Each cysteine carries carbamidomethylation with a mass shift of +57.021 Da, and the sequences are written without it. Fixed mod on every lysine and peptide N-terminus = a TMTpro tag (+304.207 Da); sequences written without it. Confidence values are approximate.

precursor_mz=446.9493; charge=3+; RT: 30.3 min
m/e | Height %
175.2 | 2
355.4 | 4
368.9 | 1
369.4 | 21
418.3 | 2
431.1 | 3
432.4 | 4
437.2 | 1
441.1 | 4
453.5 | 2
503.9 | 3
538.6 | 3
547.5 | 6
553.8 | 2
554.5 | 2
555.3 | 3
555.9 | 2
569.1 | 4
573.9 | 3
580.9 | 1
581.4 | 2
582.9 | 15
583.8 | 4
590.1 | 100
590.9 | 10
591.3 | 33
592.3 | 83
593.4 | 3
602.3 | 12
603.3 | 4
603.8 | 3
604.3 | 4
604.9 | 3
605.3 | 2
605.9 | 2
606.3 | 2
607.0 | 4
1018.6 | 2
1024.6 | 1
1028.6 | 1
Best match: KPATSAR
Reliability: 0.98
Elemental formula: C46[13C]14H105N13[15N]4O16
Share of listed intensity explained: 21%
Cleavages seen: 5 of 6
Protein match: Heterochromatin protein 1-binding protein 3 (HP1BP3, Q5SSJ5)
Protein positions: 526-532
Order not shown by the fragments: P2-A3
Assigned peaks:
y1: 175.2
b1++: 369.4
parent-H2O+++: 441.1
b3++: 453.5
b4++: 503.9
b5-H2O++: 538.6
b5++: 547.5
b6-H2O++: 573.9
b6++: 582.9
y6: 602.3
y6 isotope: 603.3

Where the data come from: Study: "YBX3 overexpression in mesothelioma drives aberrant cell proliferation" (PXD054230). Sample from Homo sapiens. Sample details: material: cultured cells; mixed conditions: mesothelioma patient-derived cell lines 7T, 8T, 13T and healthy primary control cells. Enzyme: trypsin. Spectra from Orbitrap Fusion Lumos, fragmentation method CID. MS2 resolution: low (0.5 m/z tolerance).